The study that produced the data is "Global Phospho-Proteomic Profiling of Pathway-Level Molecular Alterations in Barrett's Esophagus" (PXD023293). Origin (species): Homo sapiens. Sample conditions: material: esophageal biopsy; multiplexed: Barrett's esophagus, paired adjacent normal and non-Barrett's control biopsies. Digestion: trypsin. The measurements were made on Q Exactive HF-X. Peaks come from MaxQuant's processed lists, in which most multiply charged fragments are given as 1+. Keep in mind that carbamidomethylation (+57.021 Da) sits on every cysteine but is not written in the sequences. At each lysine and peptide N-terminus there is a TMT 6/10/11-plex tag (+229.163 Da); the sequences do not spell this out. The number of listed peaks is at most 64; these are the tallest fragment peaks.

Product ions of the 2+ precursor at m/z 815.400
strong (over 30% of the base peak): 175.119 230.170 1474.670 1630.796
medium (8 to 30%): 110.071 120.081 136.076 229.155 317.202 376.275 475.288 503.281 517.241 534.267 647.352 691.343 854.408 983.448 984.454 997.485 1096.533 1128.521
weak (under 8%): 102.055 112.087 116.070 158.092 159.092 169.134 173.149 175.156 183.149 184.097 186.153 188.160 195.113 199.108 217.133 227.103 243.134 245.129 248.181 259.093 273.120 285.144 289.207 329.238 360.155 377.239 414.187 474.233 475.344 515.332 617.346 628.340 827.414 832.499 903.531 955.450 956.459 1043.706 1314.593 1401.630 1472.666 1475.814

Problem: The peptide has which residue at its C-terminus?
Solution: The residue is arginine (R).

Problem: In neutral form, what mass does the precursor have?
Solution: Mass (neutral) 1628.785 Da, computed as (m/z − 1.00728) × 2.

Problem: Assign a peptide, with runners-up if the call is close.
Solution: SWMGYELPFDR
Reliability: 99%
Close rivals: none found

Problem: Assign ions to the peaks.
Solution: immonium E at 102.06, immonium R-NH3 at 112.09, immonium F at 120.08, immonium Y at 136.08, y1-NH3 at 158.09, immonium W at 159.09, y1 at 175.12, cleaved tag at 230.17, y2-NH3 at 273.12, a1 at 289.21, b1 at 317.20, internal-PFD at 360.16, a2 at 475.29, b2 at 503.28, y4-NH3 at 517.24, y4 at 534.27, y5 at 647.35, b4 at 691.34, b5 at 854.41, a6 at 955.45, b6 at 983.45, b7 at 1096.53

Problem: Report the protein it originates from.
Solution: Holocytochrome c-type synthase (HCCS, P53701), residues 200 to 210.

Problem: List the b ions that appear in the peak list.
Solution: b1, b2, b4, b5, b6 and b7.

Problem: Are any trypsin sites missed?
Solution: It has none.